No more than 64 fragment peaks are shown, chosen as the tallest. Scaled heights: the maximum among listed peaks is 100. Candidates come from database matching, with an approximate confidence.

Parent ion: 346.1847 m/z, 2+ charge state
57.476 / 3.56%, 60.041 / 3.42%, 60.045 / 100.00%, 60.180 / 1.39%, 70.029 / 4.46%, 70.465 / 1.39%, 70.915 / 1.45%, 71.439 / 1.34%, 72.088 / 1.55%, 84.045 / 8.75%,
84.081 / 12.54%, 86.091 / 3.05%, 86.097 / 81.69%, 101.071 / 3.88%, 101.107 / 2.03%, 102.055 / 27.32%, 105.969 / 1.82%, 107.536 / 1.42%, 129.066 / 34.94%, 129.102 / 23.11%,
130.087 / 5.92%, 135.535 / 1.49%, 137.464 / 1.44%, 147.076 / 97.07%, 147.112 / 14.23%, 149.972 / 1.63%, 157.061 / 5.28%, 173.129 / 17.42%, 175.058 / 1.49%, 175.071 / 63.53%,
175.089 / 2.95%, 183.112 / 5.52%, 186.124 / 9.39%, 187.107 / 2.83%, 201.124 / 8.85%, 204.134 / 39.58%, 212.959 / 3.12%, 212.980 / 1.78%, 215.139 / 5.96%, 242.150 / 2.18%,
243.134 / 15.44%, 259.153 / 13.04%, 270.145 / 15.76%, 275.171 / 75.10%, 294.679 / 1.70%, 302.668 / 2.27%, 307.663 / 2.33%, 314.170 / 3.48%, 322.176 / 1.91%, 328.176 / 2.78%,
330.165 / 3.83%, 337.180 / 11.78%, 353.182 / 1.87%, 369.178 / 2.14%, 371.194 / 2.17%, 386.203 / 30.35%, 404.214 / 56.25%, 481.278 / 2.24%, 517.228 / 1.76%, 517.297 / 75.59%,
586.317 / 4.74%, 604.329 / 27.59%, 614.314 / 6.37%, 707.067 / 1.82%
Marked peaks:
147.11 → y1 +K
204.13 → y2 +G
275.17 → y3 +A
404.21 → y4 +E
517.30 → y5 +L
259.15 → y5(2+)
604.33 → y6 +S
302.67 → y6(2+)
175.07 → b2 +SS
129.10 → y1-H2O
130.09 → y1-NH3
186.12 → y2-H2O
187.11 → y2-NH3
386.20 → y4-H2O
586.32 → y6-H2O
157.06 → b2-H2O
270.15 → b3-H2O
60.05 → a1
147.08 → a2
337.18 → prec-H2O(2+)
101.07 → int. AG-CO
129.07 → int. AG
173.13 → int. SL-CO
183.11 → int. SL-H2O
201.12 → int. SL
215.14 → int. LE-CO
243.13 → int. LE
314.17 → int. LEA
330.17 → int. SLE
371.19 → int. LEAG
84.05 → imm E-H2O
84.08 → imm K-NH3
86.10 → imm L/I
101.11 → imm K
102.06 → imm E
ID: SSLEAGK - 0.99
Theoretical neutral mass: 690.3548 Da | Precursor mass error: +0.0 ppm | Explained intensity: 93% | Bond coverage: 6 of 6 | From protein: Aminopeptidase N (ANPEP, P79098) | Organism: Bos taurus | Order taken from the database: none

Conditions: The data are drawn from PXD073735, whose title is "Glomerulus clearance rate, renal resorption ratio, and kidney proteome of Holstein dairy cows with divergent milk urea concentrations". organism=Bos taurus. Sample details: strain: German Holstein; material: kidney cortex and medulla; medium: total mixed ration, 15% crude protein. The protein sample was treated with trypsin for digestion. Acquisition instrument: Q Exactive HF.